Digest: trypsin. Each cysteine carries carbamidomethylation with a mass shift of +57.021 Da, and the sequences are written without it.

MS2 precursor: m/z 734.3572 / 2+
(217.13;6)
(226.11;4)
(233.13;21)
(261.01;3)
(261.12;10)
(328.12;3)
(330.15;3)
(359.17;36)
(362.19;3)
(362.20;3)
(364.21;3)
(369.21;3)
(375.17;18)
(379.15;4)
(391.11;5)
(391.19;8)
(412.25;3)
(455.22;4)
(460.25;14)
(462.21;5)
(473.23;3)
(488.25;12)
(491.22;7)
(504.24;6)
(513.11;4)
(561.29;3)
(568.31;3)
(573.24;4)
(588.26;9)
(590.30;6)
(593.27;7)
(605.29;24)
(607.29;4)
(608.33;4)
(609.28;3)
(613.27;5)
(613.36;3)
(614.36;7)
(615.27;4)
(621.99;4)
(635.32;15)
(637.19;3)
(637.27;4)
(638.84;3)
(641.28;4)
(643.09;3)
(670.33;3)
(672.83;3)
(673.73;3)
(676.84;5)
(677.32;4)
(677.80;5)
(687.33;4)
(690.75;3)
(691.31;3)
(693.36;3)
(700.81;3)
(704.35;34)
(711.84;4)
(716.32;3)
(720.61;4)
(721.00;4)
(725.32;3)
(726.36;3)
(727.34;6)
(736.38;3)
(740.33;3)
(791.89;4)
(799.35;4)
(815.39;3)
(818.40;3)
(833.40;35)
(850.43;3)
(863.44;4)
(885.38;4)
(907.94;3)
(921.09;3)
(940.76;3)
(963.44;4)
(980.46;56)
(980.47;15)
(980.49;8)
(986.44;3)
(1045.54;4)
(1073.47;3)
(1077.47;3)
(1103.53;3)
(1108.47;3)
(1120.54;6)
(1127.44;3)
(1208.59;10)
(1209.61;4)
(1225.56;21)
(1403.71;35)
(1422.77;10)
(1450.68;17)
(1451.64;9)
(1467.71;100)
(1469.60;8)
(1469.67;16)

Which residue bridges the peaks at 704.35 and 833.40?
The gap equals 129.05 and corresponds to glutamate (E), which has a residue mass of 129.04.

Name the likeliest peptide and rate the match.
M(+15.99)INIFEVNETNK
Match confidence: 0.99

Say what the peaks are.
362.20 = y3+, 605.29 = y5+, 704.35 = y6+, 833.40 = y7+, 980.47 = y8+, 261.12 = b2+, 375.17 = b3+, 488.25 = b4+, 635.32 = b5+, 863.44 = b7+, 473.23 = y4-H2O+, 588.26 = y5-NH3+, 687.33 = y6-NH3+, 815.39 = y7-H2O+, 963.44 = y8-NH3+, 233.13 = a2+, 460.25 = a4+, 1467.71 = parent+, 504.24 = internal-NIFE

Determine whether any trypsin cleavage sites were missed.
Zero.